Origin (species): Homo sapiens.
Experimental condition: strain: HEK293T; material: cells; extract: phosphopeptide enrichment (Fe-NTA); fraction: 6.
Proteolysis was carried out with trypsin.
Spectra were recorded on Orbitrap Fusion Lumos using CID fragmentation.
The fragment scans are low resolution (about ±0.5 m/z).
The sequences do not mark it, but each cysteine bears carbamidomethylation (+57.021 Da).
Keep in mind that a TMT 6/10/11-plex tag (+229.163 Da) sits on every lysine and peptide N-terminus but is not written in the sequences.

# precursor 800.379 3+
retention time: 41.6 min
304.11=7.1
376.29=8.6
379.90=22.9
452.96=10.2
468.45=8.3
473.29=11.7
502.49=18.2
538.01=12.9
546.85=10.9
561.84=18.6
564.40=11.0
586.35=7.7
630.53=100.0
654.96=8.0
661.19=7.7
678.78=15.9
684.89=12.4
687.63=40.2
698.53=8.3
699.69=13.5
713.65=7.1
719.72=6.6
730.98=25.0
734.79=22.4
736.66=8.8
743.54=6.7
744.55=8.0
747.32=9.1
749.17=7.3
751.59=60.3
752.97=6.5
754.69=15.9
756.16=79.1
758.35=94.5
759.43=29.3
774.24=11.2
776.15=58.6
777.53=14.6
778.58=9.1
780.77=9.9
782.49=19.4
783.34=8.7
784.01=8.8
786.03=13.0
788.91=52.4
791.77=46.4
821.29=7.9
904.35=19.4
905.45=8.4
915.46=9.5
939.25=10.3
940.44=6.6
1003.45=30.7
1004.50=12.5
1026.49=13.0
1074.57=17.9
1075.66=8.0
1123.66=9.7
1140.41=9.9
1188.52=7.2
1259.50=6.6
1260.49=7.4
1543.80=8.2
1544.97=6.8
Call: LSMSQGAVANANST[Phospho]PPPYER
Posterior probability: 95%
Mods: phosphorylation on T14; Theoretical neutral mass: 2398.1191 Da; Matched intensity: 48%; Bond coverage: 13 of 19; Protein: RNA-binding protein 14 (RBM14, Q96PK6); Measured neutral mass: 2398.115 Da; Peptide ends: one end was not made by the enzyme; Order taken from the database: L1-Q5, P17-Y18, E19-R20
What each peak is:
304.11	y2+
564.40	y4+
630.53	b11++
661.19	y5+
687.63	b12++
730.98	b13++
734.79	y14-H3PO4++
758.35	y6+
759.43	y6+ 13C
776.15	b5+
784.01	y14++
904.35	b7+
905.45	b7+ 13C
939.25	y7+
940.44	y7+ 13C
1003.45	b8+
1004.50	b8+ 13C
1026.49	y8+
1074.57	b9+
1075.66	b9+ 13C
1140.41	y9+
1188.52	b10+
1259.50	b11+
1543.80	b14-H3PO4+
1544.97	b14-H3PO4+ 13C